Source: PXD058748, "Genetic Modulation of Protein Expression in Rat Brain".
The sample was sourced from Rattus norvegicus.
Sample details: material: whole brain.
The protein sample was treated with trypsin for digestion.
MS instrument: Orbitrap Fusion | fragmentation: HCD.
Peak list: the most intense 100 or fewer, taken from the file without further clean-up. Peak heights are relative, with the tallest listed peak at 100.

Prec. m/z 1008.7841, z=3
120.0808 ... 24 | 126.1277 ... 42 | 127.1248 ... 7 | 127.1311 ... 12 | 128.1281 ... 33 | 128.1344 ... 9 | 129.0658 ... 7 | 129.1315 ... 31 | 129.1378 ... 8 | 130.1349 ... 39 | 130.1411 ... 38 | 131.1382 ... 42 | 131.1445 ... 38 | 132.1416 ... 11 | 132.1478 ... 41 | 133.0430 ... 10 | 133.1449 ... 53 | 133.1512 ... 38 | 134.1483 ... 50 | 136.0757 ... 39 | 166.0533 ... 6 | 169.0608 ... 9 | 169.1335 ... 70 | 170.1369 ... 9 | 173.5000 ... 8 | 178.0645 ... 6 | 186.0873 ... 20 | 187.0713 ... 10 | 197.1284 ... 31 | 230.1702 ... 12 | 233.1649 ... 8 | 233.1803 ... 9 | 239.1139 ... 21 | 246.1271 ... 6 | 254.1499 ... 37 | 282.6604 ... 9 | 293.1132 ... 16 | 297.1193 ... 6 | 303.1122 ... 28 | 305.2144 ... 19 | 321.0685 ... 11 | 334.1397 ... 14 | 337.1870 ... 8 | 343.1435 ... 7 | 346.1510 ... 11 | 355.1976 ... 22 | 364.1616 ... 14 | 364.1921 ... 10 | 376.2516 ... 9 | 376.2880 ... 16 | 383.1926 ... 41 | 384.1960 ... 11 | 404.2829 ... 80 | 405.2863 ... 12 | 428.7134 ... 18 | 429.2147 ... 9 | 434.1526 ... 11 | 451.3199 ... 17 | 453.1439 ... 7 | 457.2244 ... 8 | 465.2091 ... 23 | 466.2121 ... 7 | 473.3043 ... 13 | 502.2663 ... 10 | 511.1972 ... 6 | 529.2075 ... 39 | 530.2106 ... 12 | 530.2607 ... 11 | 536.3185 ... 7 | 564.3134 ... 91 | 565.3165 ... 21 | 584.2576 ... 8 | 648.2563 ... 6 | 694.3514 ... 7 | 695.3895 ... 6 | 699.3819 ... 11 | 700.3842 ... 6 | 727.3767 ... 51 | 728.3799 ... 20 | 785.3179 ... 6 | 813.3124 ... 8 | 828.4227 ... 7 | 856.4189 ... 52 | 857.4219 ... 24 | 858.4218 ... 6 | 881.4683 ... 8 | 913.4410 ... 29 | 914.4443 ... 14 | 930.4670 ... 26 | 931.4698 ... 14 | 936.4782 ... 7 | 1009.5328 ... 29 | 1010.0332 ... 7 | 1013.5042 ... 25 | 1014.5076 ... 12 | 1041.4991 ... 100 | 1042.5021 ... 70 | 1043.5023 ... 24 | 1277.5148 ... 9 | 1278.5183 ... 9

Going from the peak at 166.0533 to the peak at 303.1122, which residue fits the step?
The gap comes to 137.0589. The residue that fits is histidine (H), residue mass 137.0589.

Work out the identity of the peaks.
imm(F) 120.0808, reporter 126.1277, reporter 127.1248, reporter 127.1311, reporter 128.1281, reporter 128.1344, reporter 129.1315, reporter 129.1378, reporter 130.1349, reporter 130.1411, reporter 131.1382, reporter 131.1445, reporter 132.1416, reporter 132.1478, imm(C(cam)) 133.0430, reporter 133.1449, reporter 133.1512, reporter 134.1483, imm(Y) 136.0757, y1 166.0533, int(EG-18) 169.0608, int(PV-28) 169.1335, int(PV-28) M+1 170.1369, int(GQ) 186.0873, int(EG) 187.0713, int(PV) 197.1284, y2-64 239.1139, int(PVG) 254.1499, int(YE) 293.1132, y2 303.1122, cleaved tag 305.2144, int(C[Carbamidomethyl]C[Carbamidomethyl]) 321.0685, int(GEF) 334.1397, int(HPE-18) 346.1510, int(HPE) 364.1616, a1 376.2880, int(PVGE) 383.1926, int(PVGE) M+1 384.1960, b1 404.2829, b1 M+1 405.2863, int(IC[Carbamidomethyl]C[Carbamidomethyl]) 434.1526, int(C[Carbamidomethyl]YE) 453.1439, y4-64 465.2091, y4-64 M+1 466.2121, y4-18 511.1972, y4 529.2075, y4 M+1 530.2106, int(PVGEF) 530.2607, a2 536.3185, b2 564.3134, b2 M+1 565.3165, y5-18 648.2563, a3 699.3819, a3 M+1 700.3842, b3 727.3767, b3 M+1 728.3799, a4 828.4227, b4 856.4189, b4 M+1 857.4219, b4 M+2 858.4218, b5 913.4410, b5 M+1 914.4443, a6 1013.5042, a6 M+1 1014.5076, b6 1041.4991, b6 M+1 1042.5021, b6 M+2 1043.5023, y10-64 1277.5148, y10-64 M+1 1278.5183

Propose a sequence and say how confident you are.
[TMTpro]-VC[Carbamidomethyl]YEGQPVGEFIC[Carbamidomethyl]C[Carbamidomethyl]LQNHPEHM[Oxidation]
Confidence: highly likely

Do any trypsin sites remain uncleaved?
No site was missed.

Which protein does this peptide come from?
Glycerol-3-phosphate dehydrogenase [NAD(+)], cytoplasmic (Gpd1, O35077), residues 328 to 349.

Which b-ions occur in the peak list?
b1, b2, b3, b4, b5 and b6.